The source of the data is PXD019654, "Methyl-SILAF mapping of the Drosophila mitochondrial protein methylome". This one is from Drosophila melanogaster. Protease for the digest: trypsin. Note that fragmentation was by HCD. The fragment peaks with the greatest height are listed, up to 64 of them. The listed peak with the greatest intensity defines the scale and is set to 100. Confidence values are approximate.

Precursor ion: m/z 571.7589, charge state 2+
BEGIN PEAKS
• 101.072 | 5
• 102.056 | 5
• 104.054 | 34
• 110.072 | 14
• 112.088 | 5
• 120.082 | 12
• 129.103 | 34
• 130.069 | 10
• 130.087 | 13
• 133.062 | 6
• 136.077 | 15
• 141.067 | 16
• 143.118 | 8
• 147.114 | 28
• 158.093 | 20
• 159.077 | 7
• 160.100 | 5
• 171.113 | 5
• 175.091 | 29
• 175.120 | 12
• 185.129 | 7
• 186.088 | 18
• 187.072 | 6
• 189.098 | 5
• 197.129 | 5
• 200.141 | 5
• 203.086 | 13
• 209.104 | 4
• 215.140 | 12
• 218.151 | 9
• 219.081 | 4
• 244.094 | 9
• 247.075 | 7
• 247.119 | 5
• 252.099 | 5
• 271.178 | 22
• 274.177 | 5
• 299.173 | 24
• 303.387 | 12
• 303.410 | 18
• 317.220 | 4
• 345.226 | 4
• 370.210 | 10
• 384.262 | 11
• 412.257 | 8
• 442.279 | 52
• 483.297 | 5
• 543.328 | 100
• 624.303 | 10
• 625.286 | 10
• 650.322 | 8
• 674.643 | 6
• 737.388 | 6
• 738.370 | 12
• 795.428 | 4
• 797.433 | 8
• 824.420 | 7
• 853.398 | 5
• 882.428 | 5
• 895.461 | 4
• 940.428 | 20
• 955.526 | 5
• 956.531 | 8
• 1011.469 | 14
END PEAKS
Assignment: MASDLYDEAK, 0.99
Calculated monoisotopic mass: 1141.4961 Da
Share of listed intensity explained: 31%
Backbone bonds with an ion: 7 of 9
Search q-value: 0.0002
Source protein: MICOS complex subunit (Mic26-27, Q9VEY5)
Residues: 209-218
Organism: Drosophila melanogaster
Neutral mass: 1141.503 Da
Peptide ends: one end was not made by the enzyme
Order not shown by the fragments: Y6-E8
Assignments: 102.056 [imm(E)], 104.054 [imm(M)], 129.103 [y1-18], 130.087 [y1-17], 136.077 [imm(Y)], 147.114 [y1], 175.091 [a2], 200.141 [y2-18], 203.086 [b2], 218.151 [y2], 625.286 [y5], 738.370 [y6], 853.398 [y7], 940.428 [y8], 1011.469 [y9]